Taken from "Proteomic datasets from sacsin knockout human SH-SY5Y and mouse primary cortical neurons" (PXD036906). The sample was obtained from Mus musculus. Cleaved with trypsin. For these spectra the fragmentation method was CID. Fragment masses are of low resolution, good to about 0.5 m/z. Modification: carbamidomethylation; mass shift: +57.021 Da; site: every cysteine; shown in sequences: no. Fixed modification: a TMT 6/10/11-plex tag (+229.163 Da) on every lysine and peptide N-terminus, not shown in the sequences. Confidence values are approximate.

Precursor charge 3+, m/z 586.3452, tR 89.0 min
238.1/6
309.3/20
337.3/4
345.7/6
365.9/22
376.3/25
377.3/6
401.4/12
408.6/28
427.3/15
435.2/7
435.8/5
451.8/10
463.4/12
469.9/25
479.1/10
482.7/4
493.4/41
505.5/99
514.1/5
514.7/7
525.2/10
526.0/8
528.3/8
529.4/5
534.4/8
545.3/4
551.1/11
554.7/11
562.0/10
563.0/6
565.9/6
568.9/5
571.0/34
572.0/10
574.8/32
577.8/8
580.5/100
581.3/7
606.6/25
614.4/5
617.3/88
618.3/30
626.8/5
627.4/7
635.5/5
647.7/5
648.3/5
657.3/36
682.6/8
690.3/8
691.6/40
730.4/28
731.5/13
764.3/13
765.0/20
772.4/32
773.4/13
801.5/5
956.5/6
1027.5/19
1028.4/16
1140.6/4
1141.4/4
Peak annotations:
- y4^2, 309.3
- y5^2, 365.9
- y1, 376.3
- y1 M+1, 377.3
- y6^2, 401.4
- b6^2, 435.2
- b7-18^2, 469.9
- b7^2, 479.1
- y8^2, 493.4
- b8-18^2, 505.5
- y3-18, 528.3
- y9^2, 551.1
- b9-18^2, 562.0
- b9^2, 571.0
- precursor-18^3, 580.5
- b10^2, 606.6
- y4, 617.3
- y4 M+1, 618.3
- b4, 657.3
- b12-18^2, 682.6
- b12^2, 691.6
- y5, 730.4
- y5 M+1, 731.5
- b5, 772.4
- b5 M+1, 773.4
- y6, 801.5
- b7, 956.5
- b8, 1027.5
- b8 M+1, 1028.4
- b9, 1140.6
Best candidate: VSLQDPSALAT(-18.01)SK - 75%; VSLQDPSALATS(-18.01)K - 15%
The site of the modification is ambiguous.
Taxon: Mus musculus